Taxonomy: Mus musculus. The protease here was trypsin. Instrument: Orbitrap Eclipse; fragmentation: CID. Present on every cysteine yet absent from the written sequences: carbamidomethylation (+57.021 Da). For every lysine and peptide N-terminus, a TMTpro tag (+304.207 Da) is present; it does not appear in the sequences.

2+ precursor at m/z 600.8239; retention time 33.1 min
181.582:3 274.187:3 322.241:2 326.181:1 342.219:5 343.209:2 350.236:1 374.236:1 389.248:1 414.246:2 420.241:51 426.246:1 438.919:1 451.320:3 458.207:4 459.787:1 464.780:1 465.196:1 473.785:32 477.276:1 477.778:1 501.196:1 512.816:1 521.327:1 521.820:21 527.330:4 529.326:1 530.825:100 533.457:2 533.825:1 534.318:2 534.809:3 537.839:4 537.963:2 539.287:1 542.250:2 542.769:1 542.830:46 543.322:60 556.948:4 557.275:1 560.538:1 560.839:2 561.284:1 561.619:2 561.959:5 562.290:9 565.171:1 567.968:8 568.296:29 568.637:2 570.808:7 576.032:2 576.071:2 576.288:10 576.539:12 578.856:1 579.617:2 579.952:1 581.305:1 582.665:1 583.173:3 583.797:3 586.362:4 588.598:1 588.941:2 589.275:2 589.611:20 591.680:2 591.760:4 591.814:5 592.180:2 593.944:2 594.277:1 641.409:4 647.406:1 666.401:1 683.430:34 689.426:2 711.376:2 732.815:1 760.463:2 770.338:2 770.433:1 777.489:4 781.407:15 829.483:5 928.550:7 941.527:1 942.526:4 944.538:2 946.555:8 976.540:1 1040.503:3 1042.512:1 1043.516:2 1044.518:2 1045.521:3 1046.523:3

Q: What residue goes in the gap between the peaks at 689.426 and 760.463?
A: The difference is 71.037, which corresponds to alanine (A), residue mass 71.037.

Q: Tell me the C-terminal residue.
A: That is arginine (R).

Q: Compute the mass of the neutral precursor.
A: 1199.633 Da. Working: subtract the proton mass 1.00728 from the m/z, then multiply by 2.

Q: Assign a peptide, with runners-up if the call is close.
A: DLRAS[+79.9663]VR
Probability correct: 99%

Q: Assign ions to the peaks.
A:
  274.187 y2
  781.407 y6
  420.241 b1
  689.426 b3
  760.463 b4
  343.209 y3-H3PO4
  414.246 y4-H3PO4
  683.430 y6-H3PO4
  342.219 y6-H3PO4 2+
  829.483 b5-H3PO4
  928.550 b6-H3PO4
  464.780 b6-H3PO4 2+
  591.814 precursor-H2O 2+

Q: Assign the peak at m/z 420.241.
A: m/z 420.241 is due to b1, that is, the first residue (D), charge 1+.

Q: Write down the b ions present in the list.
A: b1, b3 and b4.

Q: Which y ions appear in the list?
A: y2 and y6.

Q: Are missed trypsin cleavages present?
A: The count is 1, after R3.